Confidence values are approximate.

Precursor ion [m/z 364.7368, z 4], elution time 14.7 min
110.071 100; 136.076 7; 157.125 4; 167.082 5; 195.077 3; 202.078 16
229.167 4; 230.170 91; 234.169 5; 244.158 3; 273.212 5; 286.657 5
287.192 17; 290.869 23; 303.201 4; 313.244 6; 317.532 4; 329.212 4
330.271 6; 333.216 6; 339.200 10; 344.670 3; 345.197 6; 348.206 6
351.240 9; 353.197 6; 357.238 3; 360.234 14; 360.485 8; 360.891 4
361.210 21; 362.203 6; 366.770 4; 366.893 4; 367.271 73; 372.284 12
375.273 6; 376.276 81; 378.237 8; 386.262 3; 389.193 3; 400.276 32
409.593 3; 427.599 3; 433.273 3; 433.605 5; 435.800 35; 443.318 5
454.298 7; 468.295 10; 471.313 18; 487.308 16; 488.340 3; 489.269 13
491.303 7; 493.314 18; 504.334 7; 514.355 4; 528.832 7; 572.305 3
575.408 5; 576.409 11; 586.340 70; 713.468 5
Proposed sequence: (+229.16)-GLADHK(+229.16)K(+229.16)
Conf.: 0.99
Lower-ranked matches: n/a
Modifications: a TMT 6/10/11-plex tag on the N-terminus, a TMT 6/10/11-plex tag on K6 and a TMT 6/10/11-plex tag on K7
Formula: C57[13C]12H117N14[15N]3O16
Precursor mass error: +0.2 ppm
Explained intensity: 69%
Bond coverage: 6 of 6
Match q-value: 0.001
Residues whose order the peaks leave open: none
Fragment matches: 376.276 y_1, 367.271 y_2^2+, 435.800 y_3^2+, 290.869 y_3^3+, 493.314 y_4^2+, 329.212 y_4^3+, 528.832 y_5^2+, 287.192 b_1, 400.276 b_2, 471.313 b_3, 586.340 b_4, 362.203 b_5^2+, 360.891 b_6^3+, 353.197 b_5-18^2+, 372.284 a_2, 443.318 a_3, 360.234 parent-18^4+, 110.071 imm H, 230.170 tag ion, 360.485 parent-18^4+ M+1

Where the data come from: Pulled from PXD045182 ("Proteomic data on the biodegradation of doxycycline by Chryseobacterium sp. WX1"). Sample species: Chryseobacterium sp. P567. The sample: strain: WX1; material: cells; time: 24 h; medium: doxycycline degradation medium. The proteins underwent trypsin digestion. The fragmentation method was HCD, and the measurements were made on Orbitrap Exploris 480.